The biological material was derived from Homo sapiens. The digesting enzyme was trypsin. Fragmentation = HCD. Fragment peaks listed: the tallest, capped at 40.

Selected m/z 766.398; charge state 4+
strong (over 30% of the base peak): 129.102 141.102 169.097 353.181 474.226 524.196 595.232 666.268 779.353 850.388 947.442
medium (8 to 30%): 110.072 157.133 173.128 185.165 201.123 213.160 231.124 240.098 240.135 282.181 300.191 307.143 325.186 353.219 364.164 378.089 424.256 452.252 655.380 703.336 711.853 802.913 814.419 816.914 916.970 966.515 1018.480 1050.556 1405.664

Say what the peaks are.
110.07 [imm. H] | 129.10 [y1-H2O] | 141.10 [internal-AP-CO] | 169.10 [internal-AP] | 173.13 [internal-SL-CO] | 185.17 [internal-LV-CO] | 201.12 [internal-SL] | 213.16 [internal-LV] | 240.10 [b2] | 240.14 [internal-APA] | 282.18 [internal-LAP] | 300.19 [internal-VSL] | 307.14 [y2] | 325.19 [a3] | 353.18 [b3] | 353.22 [internal-LAPA] | 364.16 [y3] | 378.09 [internal-C[+57.0215]GC[+57.0215]] | 424.26 [a4] | 452.25 [b4] | 474.23 [y9(2+)] | 524.20 [y4] | 595.23 [y5] | 666.27 [y6] | 703.34 [b14(2+)] | 779.35 [y7] | 814.42 [b7-H2O] | 816.91 [b16(2+)] | 850.39 [y8] | 916.97 [b18(2+)] | 947.44 [y9] | 966.52 [b19(2+)] | 1018.48 [y10] | 1405.66 [b14]

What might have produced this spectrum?
[-17.0265]-QQLVDKHSTGGVGDKVSLVLAPALAAC[+57.0215]GC[+57.0215]K (prob. 99%)

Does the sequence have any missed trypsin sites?
2 in total, after K6 and K15.

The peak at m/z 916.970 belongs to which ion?
The peak at m/z 916.970 is the ion b18(2+), which here means the first 18 residues (QQLVDKHSTGGVGDKVSL), charge 2+.

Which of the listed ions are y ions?
y2, y3, y4, y5, y6, y7, y8, y9 and y10.